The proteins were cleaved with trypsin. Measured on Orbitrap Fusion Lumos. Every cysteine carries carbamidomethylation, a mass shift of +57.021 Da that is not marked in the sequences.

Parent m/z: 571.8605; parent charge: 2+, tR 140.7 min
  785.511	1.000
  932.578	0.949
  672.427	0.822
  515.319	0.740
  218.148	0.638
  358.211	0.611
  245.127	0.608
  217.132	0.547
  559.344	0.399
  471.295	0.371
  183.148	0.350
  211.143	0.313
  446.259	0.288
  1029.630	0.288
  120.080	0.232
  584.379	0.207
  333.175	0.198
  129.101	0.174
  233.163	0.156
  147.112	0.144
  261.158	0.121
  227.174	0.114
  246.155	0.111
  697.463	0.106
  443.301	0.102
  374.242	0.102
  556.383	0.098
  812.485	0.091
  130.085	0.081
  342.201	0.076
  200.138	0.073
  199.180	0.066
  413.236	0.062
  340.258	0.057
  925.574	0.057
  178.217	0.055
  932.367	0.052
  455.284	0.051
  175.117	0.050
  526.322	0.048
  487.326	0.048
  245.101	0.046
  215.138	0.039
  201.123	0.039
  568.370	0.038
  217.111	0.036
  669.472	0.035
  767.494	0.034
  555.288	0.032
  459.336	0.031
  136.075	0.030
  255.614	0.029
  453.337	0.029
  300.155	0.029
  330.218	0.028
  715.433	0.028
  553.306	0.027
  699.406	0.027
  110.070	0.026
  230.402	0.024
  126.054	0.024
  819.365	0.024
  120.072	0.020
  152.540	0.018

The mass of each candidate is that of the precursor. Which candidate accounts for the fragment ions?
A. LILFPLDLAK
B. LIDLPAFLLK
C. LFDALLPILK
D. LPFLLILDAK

Choice D, LPFLLILDAK.

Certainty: 0.99
Fragment assignments: F immonium (120.080), y1-H2O (129.101), y1-NH3 (130.085), y1 (147.112), a2 (183.148), LL-CO internal (199.180), y2-H2O (200.138), y2-NH3 (201.123), b2 (211.143), PF-CO internal (217.132), y2 (218.148), LL internal (227.174), FL-CO internal (233.163), PF internal (245.127), FL internal (261.158), LDA internal (300.155), a3 (330.218), y3 (333.175), LLI internal (340.258), ILD internal (342.201), b3 (358.211), FLL internal (374.242), ILDA internal (413.236), a4 (443.301), y4 (446.259), LILD internal (455.284), b4 (471.295), FLLI internal (487.326), y9²⁺ (515.319), a5 (556.383), y5 (559.344), b5 (584.379), a6 (669.472), y6 (672.427), b6 (697.463), y7-H2O (767.494), y7 (785.511), b8 (925.574), y8 (932.578), y9 (1029.630)